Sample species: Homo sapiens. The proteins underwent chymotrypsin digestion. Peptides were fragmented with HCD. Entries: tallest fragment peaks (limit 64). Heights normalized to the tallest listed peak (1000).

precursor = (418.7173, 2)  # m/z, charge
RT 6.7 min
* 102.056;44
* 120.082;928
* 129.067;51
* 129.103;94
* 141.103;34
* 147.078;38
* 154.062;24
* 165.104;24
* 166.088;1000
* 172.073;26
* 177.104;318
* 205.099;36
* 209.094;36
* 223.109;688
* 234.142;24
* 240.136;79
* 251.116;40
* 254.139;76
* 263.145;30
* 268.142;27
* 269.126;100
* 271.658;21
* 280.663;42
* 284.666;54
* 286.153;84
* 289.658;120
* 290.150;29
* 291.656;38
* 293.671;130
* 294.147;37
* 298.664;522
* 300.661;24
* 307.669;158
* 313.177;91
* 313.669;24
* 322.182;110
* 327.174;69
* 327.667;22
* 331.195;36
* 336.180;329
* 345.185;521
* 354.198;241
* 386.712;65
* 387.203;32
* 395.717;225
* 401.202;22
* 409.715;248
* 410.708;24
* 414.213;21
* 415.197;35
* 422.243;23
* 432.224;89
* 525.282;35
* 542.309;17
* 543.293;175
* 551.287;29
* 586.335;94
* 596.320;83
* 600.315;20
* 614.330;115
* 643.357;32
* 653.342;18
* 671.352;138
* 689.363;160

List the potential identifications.
EREKAGF (0.99)

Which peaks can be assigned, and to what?
102.056 [a1], 120.082 [F immonium], 129.067 [internal AG], 166.088 [y1], 205.099 [y2-18], 223.109 [y2], 263.145 [b4-18^2], 268.142 [b2-18], 269.126 [b2-17], 286.153 [b2], 294.147 [y3], 298.664 [b5-18^2], 307.669 [b5^2], 327.174 [b6-18^2], 327.667 [b6-17^2], 336.180 [b6^2], 354.198 [y6^2], 387.203 [a3], 409.715 [p-18^2], 415.197 [b3], 422.243 [y4], 525.282 [b4-18], 543.293 [b4], 551.287 [y5], 586.335 [a5], 596.320 [b5-18], 614.330 [b5], 643.357 [a6], 653.342 [b6-18], 671.352 [b6]

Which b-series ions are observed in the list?
b2, b3, b4, b5 and b6.

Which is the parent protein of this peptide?
Inter-alpha-trypsin inhibitor heavy chain H4 (ITIH4, Q14624), residues 774 to 780.